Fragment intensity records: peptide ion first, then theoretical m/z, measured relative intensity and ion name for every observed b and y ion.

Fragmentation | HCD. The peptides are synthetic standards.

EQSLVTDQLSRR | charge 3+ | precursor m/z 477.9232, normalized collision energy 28
175.119	20	y1
258.108	30	b2
330.201	120	y5 2+
387.714	40	y6 2+
438.238	559	y7 2+
487.773	779	y8 2+
544.315	230	y9 2+
587.831	999	y10 2+
651.860	20	y11 2+

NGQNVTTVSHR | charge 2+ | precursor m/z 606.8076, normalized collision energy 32
172.072	70	b2
175.119	190	y1
300.130	210	b3
312.178	30	y2
399.210	290	y3
414.173	130	b4
457.246	20	y8 2+
498.278	120	y4
513.242	120	b5
521.275	40	y9 2+
549.786	30	y10 2+
599.326	310	y5
700.374	999	y6
799.442	290	y7
913.485	480	y8
1041.544	40	y9

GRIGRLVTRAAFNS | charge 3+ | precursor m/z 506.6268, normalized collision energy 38
106.050	709	y1
214.130	290	b2
220.093	226	y2
270.672	999	b5 2+
327.214	193	b3
376.748	161	b7 2+
384.235	129	b4
427.272	97	b8 2+
540.841	64	b10 2+
576.360	161	b11 2+
596.333	161	y11 2+
649.894	387	b12 2+
652.875	580	y12 2+
706.915	97	b13 2+
766.384	161	y7
865.453	129	y8
978.537	193	y9

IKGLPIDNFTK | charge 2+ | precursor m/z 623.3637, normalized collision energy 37
147.113	80	y1
242.186	140	b2
248.160	120	y2
299.208	270	b3
395.229	90	y3
412.292	20	b4
417.721	40	y7 2+
509.272	220	y4
509.345	20	b5
566.822	100	y10 2+
624.299	220	y5
737.383	60	y6
834.436	999	y7
947.520	60	y8
1004.541	360	y9
1132.636	20	y10

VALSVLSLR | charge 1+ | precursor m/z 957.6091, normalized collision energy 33
171.113	140	b2
175.119	999	y1
284.197	220	b3
288.203	160	y2
371.229	569	b4
375.235	170	y3
470.297	460	b5
488.319	120	y4
583.381	130	b6
587.388	90	y5
670.413	70	b7
674.420	90	y6
787.504	60	y7

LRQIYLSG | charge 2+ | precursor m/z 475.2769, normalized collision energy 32
163.071	679	y2
256.171	10	b4 2+
270.192	70	b2
276.155	30	y3
337.703	20	b5 2+
398.251	130	b3
511.335	509	b4
674.398	999	b5
787.482	589	b6
836.462	60	y7

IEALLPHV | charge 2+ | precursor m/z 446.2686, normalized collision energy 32
118.086	240	y1
243.134	290	b2
255.145	210	y2
314.171	100	b3
352.198	999	y3
465.282	90	y4
578.366	30	y5
649.403	170	y6
778.446	100	y7